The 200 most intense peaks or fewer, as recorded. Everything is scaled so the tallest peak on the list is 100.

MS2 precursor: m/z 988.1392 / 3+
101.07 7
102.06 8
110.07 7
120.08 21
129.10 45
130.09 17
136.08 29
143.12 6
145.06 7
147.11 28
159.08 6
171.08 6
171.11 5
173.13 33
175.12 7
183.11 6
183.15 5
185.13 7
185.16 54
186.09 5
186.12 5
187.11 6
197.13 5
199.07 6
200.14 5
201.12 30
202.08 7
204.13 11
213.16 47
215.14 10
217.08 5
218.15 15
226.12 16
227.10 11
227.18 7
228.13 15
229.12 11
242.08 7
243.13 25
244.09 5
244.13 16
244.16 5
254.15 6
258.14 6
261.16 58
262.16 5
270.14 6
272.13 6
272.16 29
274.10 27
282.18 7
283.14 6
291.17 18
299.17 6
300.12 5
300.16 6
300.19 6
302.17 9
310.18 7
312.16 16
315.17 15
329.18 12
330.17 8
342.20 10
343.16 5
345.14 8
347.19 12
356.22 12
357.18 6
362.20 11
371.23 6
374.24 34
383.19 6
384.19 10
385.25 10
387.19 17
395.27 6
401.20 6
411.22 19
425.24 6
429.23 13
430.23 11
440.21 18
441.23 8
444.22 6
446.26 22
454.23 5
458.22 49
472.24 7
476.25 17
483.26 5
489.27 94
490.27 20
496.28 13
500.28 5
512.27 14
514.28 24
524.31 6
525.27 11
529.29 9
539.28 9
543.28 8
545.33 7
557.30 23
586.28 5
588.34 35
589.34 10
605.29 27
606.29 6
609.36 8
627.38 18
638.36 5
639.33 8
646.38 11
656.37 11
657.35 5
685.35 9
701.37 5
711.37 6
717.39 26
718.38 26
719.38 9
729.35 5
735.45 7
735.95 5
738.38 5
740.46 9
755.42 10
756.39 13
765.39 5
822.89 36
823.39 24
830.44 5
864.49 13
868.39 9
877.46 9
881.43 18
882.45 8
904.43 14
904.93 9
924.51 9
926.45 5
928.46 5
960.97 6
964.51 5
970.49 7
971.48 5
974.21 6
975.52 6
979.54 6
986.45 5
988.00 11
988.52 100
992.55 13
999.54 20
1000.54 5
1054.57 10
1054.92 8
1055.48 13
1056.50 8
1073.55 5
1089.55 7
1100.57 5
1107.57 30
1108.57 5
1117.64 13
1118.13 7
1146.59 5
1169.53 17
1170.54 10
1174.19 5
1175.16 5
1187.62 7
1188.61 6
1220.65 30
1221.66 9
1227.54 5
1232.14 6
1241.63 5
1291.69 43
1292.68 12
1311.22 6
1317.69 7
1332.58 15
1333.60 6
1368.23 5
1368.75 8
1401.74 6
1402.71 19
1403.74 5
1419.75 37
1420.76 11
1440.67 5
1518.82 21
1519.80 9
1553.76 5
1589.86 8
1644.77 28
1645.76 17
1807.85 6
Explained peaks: 101.07 immonium Q, 102.06 immonium E, 129.10 y1-H2O, 130.09 y1-NH3, 136.08 immonium Y, 147.11 y1, 159.08 b2, 186.12 y2-H2O, 187.11 y2-NH3, 204.13 y2, 244.16 a3, 254.15 b3-H2O, 272.16 b3, 291.17 y3, 362.20 y4, 385.25 b4, 441.23 y8^2, 476.25 y5, 496.28 b5-H2O, 514.28 b5, 605.29 y6, 606.29 y6 13C, 609.36 b6-H2O, 627.38 b6, 718.38 y7, 719.38 y7 13C, 740.46 b7, 881.43 y8, 1055.48 y9, 1169.53 y10, 1170.54 y10 13C, 1332.58 y11
Hits:
  SAILEILSSTVEDSGQYNC[Propionamide]YIENASGK 0.90
Modifications: propionamide on C19; Chemical formula: C126H200N32O48S; Explained intensity: 19%; Backbone bonds with an ion: 17 of 26; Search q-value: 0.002; Taxon: Mus musculus; Measured neutral mass: 2961.396 Da; Order not fixed by the main ion series: S1-A2, S8-Q16

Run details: In terms of species, the sample is from Mus musculus. Sample details: genotype: wild type; material: skeletal muscle; extract: integral membrane fraction (carbonate-extracted); time: adult. Digested with trypsin.